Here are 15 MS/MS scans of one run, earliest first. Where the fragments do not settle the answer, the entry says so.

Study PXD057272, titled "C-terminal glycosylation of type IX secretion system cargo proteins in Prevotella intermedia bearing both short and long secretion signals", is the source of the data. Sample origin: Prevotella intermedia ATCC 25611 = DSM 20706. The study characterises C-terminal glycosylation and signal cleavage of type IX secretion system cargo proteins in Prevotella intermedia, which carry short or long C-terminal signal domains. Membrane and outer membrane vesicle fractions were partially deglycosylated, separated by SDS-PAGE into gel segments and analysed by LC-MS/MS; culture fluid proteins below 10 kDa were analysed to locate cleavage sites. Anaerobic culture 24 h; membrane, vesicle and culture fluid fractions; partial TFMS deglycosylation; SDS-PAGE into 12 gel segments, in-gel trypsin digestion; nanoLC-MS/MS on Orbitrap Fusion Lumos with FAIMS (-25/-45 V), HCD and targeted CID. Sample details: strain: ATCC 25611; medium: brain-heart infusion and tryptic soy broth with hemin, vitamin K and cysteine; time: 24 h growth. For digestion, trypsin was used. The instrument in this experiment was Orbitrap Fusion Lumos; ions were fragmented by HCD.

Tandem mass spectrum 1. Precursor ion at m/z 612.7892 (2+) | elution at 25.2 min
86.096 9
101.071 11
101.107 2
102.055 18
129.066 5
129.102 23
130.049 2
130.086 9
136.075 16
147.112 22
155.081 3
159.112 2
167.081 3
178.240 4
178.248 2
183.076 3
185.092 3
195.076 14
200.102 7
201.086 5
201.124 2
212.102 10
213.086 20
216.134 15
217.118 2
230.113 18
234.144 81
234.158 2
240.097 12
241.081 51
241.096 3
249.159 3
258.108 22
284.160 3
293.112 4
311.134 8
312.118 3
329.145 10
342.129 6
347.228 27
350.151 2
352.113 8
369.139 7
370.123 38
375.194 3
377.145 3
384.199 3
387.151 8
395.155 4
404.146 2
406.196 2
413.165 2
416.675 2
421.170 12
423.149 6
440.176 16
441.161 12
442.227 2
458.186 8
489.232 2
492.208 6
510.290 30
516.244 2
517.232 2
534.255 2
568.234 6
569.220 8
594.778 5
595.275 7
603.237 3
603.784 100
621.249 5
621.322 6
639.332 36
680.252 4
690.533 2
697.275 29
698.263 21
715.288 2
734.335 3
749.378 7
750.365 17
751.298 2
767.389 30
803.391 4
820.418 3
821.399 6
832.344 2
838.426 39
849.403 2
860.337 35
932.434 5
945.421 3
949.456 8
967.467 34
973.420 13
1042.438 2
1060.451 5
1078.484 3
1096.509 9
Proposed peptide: no reliable match

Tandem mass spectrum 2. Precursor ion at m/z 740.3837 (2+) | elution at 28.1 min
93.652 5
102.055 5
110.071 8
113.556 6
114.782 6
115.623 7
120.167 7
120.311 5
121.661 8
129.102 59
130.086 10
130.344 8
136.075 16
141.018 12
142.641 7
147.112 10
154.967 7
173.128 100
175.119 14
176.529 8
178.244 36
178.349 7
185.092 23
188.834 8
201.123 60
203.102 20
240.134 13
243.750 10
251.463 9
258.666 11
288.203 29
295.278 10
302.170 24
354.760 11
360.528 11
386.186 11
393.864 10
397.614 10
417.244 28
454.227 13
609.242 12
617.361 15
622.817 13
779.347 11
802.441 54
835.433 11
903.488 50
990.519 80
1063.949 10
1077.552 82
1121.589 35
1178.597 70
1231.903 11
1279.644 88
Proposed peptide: TVTTSSTGQTVELR, probability 99%
Formula: C60H106N18O25 | Mass error: -3.2 ppm | Cleavage: one end was not made by the enzyme
Explained peaks:
y1: 175.119
y2: 288.203
y3: 417.244
y5: 617.361
y7: 802.441
y8: 903.488
y9: 990.519
y10: 1077.552
y11: 1178.597
y12: 1279.644
b2: 201.123
b3: 302.170
a2: 173.128
int TT-18: 185.092
int TT: 203.102
imm(E): 102.055

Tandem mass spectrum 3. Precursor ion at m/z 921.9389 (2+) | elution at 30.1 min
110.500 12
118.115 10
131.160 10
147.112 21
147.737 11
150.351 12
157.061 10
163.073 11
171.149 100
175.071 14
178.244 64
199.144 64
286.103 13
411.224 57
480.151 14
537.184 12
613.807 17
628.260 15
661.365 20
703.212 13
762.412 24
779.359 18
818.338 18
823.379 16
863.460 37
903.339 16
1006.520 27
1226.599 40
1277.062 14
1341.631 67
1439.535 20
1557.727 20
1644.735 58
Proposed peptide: VVSSEDGYE[+14.0157]TTHITYK, probability 90%
Formula: C81H123N19O30 | Mass error: -2.8 ppm
Explained peaks:
y1: 147.112
y3: 411.224
y5: 661.365
y6: 762.412
y7: 863.460
y8: 1006.520
y10: 1226.599
y10(2+): 613.807
y11: 1341.631
y13(2+): 779.359
y14: 1644.735
b2: 199.144
a2: 171.149
int SS-18: 157.061
int SS: 175.071

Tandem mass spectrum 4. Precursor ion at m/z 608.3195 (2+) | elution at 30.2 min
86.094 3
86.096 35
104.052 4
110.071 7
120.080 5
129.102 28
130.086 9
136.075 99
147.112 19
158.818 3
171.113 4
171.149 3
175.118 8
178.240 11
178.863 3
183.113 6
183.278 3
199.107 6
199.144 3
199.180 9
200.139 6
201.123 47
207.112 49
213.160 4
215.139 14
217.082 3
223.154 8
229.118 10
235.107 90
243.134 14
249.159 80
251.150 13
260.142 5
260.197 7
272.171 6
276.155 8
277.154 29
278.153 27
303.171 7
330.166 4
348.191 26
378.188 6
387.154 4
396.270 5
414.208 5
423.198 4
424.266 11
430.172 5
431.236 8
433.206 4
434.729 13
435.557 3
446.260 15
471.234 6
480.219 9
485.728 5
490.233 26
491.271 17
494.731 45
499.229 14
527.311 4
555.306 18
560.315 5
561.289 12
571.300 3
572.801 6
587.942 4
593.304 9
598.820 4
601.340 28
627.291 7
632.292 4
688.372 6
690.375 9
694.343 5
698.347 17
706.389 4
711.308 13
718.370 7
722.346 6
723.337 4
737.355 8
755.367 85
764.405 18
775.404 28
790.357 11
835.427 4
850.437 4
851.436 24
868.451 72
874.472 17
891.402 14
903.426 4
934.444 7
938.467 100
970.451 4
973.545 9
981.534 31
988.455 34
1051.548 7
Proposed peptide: unknown

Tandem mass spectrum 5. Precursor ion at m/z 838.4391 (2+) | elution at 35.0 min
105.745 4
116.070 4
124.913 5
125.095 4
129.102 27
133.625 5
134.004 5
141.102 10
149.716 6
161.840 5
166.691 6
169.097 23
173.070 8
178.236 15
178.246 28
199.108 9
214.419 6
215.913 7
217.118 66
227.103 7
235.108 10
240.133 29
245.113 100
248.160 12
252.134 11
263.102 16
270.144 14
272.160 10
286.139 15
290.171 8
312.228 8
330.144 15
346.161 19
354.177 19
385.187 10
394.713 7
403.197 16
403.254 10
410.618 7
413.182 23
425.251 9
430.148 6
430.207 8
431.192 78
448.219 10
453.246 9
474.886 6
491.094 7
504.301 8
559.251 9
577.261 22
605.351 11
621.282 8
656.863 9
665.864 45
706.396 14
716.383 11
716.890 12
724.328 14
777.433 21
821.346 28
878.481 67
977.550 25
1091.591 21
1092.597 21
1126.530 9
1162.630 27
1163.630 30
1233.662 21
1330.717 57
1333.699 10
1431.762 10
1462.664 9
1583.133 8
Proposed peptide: TE[+14.0157]TPAANVTATTTIE[+14.0157]K, probability 85%
Formula: C71H122N18O28 | Mass error: -2.4 ppm
Explained peaks:
y2: 290.171
y3: 403.254
y4: 504.301
y5: 605.351
y6: 706.396
y7: 777.433
y8: 878.481
y9: 977.550
y10: 1091.591
y11: 1162.630
y12: 1233.662
y13: 1330.717
y13(2+): 665.864
y14: 1431.762
y14(2+): 716.383
b2: 245.113
b3: 346.161
y1-18: 129.102
y2-18: 272.160
y13-18(2+): 656.863
b2-18: 227.103
a2: 217.118
int PA-28: 141.102
int PA: 169.097
int TP: 199.108
int PAA: 240.133
int TPA-18: 252.134
int TPA: 270.144
int PAAN: 354.177
int PAANV: 453.246
y14(2+)+i: 716.890
y10+i: 1092.597
y11+i: 1163.630

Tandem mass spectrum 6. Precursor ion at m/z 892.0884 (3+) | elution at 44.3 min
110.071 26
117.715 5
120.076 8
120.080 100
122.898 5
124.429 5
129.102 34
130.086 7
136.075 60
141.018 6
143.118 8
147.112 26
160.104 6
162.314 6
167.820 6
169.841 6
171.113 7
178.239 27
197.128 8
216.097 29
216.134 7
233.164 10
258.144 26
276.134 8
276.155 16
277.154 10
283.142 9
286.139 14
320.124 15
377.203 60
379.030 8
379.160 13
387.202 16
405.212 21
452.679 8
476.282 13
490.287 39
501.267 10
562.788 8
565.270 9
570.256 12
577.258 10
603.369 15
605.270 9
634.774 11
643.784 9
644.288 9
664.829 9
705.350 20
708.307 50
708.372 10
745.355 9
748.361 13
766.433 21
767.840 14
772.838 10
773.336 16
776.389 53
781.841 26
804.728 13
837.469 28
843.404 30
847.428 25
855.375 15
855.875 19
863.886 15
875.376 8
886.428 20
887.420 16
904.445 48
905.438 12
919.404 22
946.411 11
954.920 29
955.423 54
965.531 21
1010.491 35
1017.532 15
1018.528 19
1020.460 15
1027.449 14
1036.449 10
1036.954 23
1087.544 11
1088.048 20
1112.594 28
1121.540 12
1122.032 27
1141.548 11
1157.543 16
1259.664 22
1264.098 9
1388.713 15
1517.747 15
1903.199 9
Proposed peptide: FN[+0.9840]GLSKDEQHEEFFQAYIITEK, probability 98%
Formula: C122H176N28O40 | Mass error: -6.2 ppm
Explained peaks:
y1: 147.112
y2: 276.155
y3: 377.203
y4: 490.287
y5: 603.369
y6: 766.433
y7: 837.469
y8: 965.531
y9: 1112.594
y10: 1259.664
y11: 1388.713
y12: 1517.747
y18(2+): 1121.540
y20(3+): 804.728
y21(2+): 1264.098
b3: 320.124
b9: 1020.460
b11(2+): 643.784
b12(2+): 708.307
b13(2+): 781.841
b14(2+): 855.375
b15(2+): 919.404
b16(2+): 954.920
b17(2+): 1036.449
y1-18: 129.102
y1-17: 130.086
y2-18: 258.144
b7-18: 745.355
b8-17: 875.376
b10-18(2+): 570.256
b11-18(2+): 634.774
b13-18(2+): 772.838
b13-17(2+): 773.336
b16-17(2+): 946.411
b17-18(2+): 1027.449
int GL-28: 143.118
int GL: 171.113
int SK: 216.134
int FQ: 276.134
int YI: 277.154
int N[+0.9840]GL: 286.139
imm(H): 110.071
imm(F): 120.080
imm(Y): 136.075
b11(2+)+i: 644.288
b14(2+)+i: 855.875
b16(2+)+i: 955.423
b17(2+)+i: 1036.954
y18(2+)+i: 1122.032

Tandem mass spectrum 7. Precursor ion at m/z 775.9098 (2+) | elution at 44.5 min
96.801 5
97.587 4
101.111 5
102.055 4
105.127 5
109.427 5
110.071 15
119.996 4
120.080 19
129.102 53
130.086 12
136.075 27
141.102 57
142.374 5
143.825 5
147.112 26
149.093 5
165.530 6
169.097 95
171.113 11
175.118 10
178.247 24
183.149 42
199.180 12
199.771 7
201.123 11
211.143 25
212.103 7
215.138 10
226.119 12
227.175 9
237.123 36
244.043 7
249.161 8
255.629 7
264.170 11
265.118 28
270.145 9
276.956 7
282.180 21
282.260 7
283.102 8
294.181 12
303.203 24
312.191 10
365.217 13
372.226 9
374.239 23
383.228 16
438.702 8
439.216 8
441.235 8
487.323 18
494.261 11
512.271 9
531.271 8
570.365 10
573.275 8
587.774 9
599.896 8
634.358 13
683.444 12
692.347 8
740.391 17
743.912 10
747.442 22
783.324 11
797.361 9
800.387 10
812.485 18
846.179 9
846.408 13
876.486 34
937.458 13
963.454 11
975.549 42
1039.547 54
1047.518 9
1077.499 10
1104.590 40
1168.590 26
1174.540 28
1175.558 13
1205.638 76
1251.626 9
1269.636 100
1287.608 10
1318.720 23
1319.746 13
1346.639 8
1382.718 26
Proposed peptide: APITEYELM[+15.9949]IAGVK, probability 99%
Formula: C70H115N15O22S | Mass error: -0.7 ppm | Cleavage: one end was not made by the enzyme
Explained peaks:
y1: 147.112
y3: 303.203
y4: 374.239
y5: 487.323
y6: 634.358
y7: 747.442
y8: 876.486
y9: 1039.547
y10: 1168.590
y11: 1269.636
y12: 1382.718
y13(2+): 740.391
b2: 169.097
b3: 282.180
b4: 383.228
b5: 512.271
y1-18: 129.102
y1-17: 130.086
y7-64: 683.444
y8-64: 812.485
y9-64: 975.549
y10-64: 1104.590
y11-64: 1205.638
y11-18: 1251.626
y12-64: 1318.720
b3-18: 264.170
b4-18: 365.217
b5-18: 494.261
a2: 141.102
precursor-64(2+): 743.912
int PI-28: 183.149
int PI: 211.143
int IT: 215.138
int PIT-18: 294.181
int PIT: 312.191
int PITE: 441.235
imm(E): 102.055
imm(Y): 136.075

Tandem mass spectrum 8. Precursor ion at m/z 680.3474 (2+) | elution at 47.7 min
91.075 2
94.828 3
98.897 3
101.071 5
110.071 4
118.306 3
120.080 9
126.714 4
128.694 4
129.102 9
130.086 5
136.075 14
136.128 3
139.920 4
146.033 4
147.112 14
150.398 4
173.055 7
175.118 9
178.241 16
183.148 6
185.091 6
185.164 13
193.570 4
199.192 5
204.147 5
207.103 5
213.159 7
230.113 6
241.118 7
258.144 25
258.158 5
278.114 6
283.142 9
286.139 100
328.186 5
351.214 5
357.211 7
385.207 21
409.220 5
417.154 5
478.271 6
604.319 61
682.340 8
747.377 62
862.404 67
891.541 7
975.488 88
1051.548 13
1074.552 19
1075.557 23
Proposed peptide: DGLVLDE[+14.0157]PANFR, probability 90%
Formula: C60H94N16O20 | Mass error: -2.0 ppm
Explained peaks:
y1: 175.118
y5: 604.319
y6: 747.377
y7: 862.404
y8: 975.488
y9: 1074.552
b2: 173.055
b3: 286.139
b4: 385.207
a3: 258.144
a4: 357.211
int LV-28: 185.164
int LV: 213.159
int E[+14.0157]P: 241.118
int PAN: 283.142
int VLD: 328.186
imm(F): 120.080
y9+i: 1075.557

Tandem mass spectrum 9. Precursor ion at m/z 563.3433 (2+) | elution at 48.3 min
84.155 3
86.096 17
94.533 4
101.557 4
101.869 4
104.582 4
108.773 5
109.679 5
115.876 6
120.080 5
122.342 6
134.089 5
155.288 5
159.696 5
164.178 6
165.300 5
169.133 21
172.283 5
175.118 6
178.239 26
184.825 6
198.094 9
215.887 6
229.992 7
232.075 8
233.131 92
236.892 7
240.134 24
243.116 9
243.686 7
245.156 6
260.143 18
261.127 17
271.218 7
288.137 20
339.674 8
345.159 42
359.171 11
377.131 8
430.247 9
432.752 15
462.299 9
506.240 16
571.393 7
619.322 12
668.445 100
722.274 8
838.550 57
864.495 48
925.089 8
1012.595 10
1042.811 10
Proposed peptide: LC[+71.0371]GLPGLILR, probability 90%
Formula: C51H92N14O12S | Mass error: -1.7 ppm
Explained peaks:
y1: 175.118
y5: 571.393
y6: 668.445
y8: 838.550
y9: 1012.595
b2: 288.137
b3: 345.159
a2: 260.143
imm(L/I): 86.096

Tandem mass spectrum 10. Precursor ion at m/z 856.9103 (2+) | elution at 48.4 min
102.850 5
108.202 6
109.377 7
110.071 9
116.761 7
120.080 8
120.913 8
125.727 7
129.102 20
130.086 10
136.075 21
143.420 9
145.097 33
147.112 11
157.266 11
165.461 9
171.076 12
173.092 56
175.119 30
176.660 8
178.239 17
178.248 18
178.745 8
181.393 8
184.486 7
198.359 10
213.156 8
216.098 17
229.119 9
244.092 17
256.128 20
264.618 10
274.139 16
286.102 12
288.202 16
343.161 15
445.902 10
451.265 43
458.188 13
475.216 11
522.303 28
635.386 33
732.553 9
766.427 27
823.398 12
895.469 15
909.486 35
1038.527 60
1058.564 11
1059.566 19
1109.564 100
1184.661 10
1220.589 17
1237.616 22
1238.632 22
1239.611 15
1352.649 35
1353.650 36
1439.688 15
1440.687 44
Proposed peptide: TATSDQAEE[+14.0157]MLAYIR, probability 55%; else TATSDQAE[+14.0157]EMLAYIR, probability 35%
The fragments leave the site open.
Explained peaks, taking the likeliest candidate:
y1: 175.119
y2: 288.202
y3: 451.265
y4: 522.303
y5: 635.386
y6: 766.427
y7: 909.486
y8: 1038.527
y9: 1109.564
y10: 1237.616
y11: 1352.649
y12: 1439.688
b2: 173.092
b3: 274.139
y10-17: 1220.589
b3-18: 256.128
b4-18: 343.161
b5-18: 458.188
a2: 145.097
int DQ-28: 216.098
int DQ: 244.092
imm(Y): 136.075
y11+i: 1353.650

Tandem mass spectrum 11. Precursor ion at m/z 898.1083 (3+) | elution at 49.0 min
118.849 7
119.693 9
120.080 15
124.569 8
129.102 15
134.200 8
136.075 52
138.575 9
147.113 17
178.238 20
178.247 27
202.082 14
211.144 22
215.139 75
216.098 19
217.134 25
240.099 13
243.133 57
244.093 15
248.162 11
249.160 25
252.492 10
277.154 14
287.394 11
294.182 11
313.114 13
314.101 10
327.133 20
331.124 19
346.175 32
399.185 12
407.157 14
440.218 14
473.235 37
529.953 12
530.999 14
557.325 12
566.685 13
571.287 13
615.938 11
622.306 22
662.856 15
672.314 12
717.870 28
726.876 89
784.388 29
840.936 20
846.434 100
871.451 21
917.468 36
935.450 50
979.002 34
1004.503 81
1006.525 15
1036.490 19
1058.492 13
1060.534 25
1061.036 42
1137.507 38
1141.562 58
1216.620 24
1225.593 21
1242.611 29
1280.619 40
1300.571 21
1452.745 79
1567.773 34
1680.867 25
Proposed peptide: IESNEYYLIDPLTHSAPYLTN[-17.0265]GAK, probability 70%
Explained peaks:
y1: 147.113
y5: 473.235
y8: 846.434
y9: 917.468
y10: 1004.503
y11: 1141.562
y11(2+): 571.287
y12: 1242.611
y14: 1452.745
y14(2+): 726.876
y15: 1567.773
y15(2+): 784.388
y16: 1680.867
y16(2+): 840.936
y18(2+): 979.002
y19(2+): 1060.534
y22(2+): 1225.593
b2: 243.133
y1-18: 129.102
y14-18(2+): 717.870
a2: 215.139
int SN: 202.082
int PL: 211.144
int NE-28: 216.098
int NE: 244.093
int YL-28: 249.160
int YL: 277.154
int ESN-18: 313.114
int YY: 327.133
int ESN: 331.124
int NEY: 407.157
int YYL: 440.218
imm(Y): 136.075
y19(2+)+i: 1061.036

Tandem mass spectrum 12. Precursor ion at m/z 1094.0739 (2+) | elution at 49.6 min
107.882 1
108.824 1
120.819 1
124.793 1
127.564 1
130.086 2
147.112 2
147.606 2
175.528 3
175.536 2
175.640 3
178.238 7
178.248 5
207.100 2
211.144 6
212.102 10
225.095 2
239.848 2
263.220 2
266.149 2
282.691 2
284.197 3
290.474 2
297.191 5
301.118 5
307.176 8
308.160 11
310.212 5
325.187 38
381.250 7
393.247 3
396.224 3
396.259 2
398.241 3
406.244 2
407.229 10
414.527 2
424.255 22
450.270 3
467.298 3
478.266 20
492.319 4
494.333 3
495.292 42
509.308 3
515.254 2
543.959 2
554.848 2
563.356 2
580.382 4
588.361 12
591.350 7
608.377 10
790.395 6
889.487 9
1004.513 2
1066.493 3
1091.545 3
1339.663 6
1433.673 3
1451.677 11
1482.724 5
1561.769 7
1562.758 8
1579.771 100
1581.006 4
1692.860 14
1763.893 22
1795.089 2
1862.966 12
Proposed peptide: NPIVALPE[+14.0157]TFSDVSDRWVK, probability 90%
Formula: C100H155N25O30 | Mass error: -1.8 ppm
Explained peaks:
y1: 147.112
y4: 588.361
y7: 889.487
y8: 1004.513
y9: 1091.545
y11: 1339.663
y12: 1482.724
y13: 1579.771
y13(2+): 790.395
y14: 1692.860
y15: 1763.893
y16: 1862.966
b2: 212.102
b3: 325.187
b4: 424.255
b5: 495.292
b6: 608.377
y1-17: 130.086
y13-18: 1561.769
y13-17: 1562.758
b3-18: 307.176
b3-17: 308.160
b4-18: 406.244
b4-17: 407.229
b5-17: 478.266
b6-17: 591.350
a3: 297.191
a4: 396.259
a5: 467.298
a6: 580.382
int PI: 211.144
int IVA: 284.197
int PIV: 310.212
int PIVA: 381.250
int PIVAL: 494.333

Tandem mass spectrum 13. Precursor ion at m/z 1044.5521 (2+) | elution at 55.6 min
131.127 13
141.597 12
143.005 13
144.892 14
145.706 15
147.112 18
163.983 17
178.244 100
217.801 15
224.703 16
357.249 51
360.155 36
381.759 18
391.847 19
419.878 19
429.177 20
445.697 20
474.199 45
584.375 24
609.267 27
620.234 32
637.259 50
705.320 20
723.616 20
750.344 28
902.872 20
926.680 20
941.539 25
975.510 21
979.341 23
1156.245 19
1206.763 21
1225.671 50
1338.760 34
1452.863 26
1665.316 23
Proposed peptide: PFDNYIIGLDEGAVNIPLK, probability 45%; else PFDNYILGLDEGAVNIPLK, probability 45%
The sequence fits with Ile and with Leu.
Explained peaks, taking the likeliest candidate:
y1: 147.112
y3: 357.249
y5: 584.375
y12: 1225.671
y13: 1338.760
b3: 360.155
b4: 474.199
b5: 637.259
b6: 750.344
b5-17: 620.234
a5: 609.267

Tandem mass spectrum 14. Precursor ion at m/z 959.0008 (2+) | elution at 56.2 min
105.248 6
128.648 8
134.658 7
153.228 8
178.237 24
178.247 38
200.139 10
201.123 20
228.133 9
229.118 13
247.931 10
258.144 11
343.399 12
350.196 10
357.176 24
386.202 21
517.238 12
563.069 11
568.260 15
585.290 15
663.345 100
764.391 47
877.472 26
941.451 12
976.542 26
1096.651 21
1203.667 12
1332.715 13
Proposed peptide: DLENLENLVLTPYQQK, probability 90%
Formula: C85H137N21O29 | Mass error: -1.1 ppm | Cleavage: one end was not made by the enzyme
Explained peaks:
y5: 663.345
y6: 764.391
y7: 877.472
y8: 976.542
y10: 1203.667
y11: 1332.715
b2: 229.118
b5: 585.290
b8: 941.451
y2-17: 258.144
y3-17: 386.202
b5-17: 568.260
a2: 201.123
int NL-28: 200.139
int NL: 228.133
int LEN: 357.176
int PYQQ: 517.238

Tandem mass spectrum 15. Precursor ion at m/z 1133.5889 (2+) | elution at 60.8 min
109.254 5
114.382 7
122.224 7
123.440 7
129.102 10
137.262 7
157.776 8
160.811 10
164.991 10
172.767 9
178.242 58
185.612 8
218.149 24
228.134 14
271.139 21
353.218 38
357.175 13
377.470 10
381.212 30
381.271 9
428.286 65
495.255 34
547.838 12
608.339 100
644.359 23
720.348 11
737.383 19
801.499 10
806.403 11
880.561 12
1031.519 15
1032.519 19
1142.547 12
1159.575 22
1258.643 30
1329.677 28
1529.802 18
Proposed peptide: [-18.0106]-EIGVNLESLAVQNC[+57.0215]ISEPLAK, probability 70%
Explained peaks:
y2: 218.149
y4: 428.286
y6: 644.359
y9: 1031.519
y10: 1159.575
y11: 1258.643
y12: 1329.677
y14: 1529.802
b4: 381.212
b5: 495.255
b6: 608.339
b7: 737.383
y1-18: 129.102
y10-17: 1142.547
b7-17: 720.348
b8-18: 806.403
a4: 353.218
int NL: 228.134
int GVN: 271.139
int NLE: 357.175
y9+i: 1032.519